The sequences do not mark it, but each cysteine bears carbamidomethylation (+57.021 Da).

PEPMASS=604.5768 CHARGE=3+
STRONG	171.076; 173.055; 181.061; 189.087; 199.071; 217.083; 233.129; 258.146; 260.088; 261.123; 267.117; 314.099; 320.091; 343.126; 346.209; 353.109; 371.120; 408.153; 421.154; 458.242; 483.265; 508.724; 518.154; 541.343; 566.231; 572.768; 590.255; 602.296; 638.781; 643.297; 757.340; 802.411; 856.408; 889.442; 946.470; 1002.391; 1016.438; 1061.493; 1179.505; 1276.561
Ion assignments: b_4-18 (371.120), y_10^2 (638.781), PY-28 internal (233.129), y_8 (1016.438), y_6 (757.340), b_2-18 (199.071), y_7 (856.408), PY internal (261.123), b_3-18 (314.099), y_9 (1179.505), y_8^2 (508.724), y_9^2 (590.255), y_4 (483.265), PYC internal (421.154), y_10 (1276.561), y_5 (643.297), SDG internal (260.088), y_3 (346.209), b_5-18 (518.154), DGM(ox) internal (320.091), a_2 (189.087), y_2-17 (258.146), b_2 (217.083), DG internal (173.055)
Ranking:
1. ESDGM(ox)PYCVNCHAQK | confident, 99%
Molecular formula: C72H110N22O27S3
Error: +0.7 ppm
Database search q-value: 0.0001
Observed mass: 1810.709 Da
Order not fixed by the main ion series: E1-S2, D3-M5, A13-K15

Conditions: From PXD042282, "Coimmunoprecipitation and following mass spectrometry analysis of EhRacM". The sample analysed here came from Entamoeba histolytica HM-1:IMSS. Sample conditions: strain: HM-1:IMSS; material: trophozoites; genotype: HA-EhRacM overexpression; treatment: DSP crosslinking; medium: BIS medium; extract: anti-HA co-immunoprecipitation eluate. The peptides come from proteins digested with trypsin. Tandem mass spectra were obtained on Orbitrap Fusion Lumos.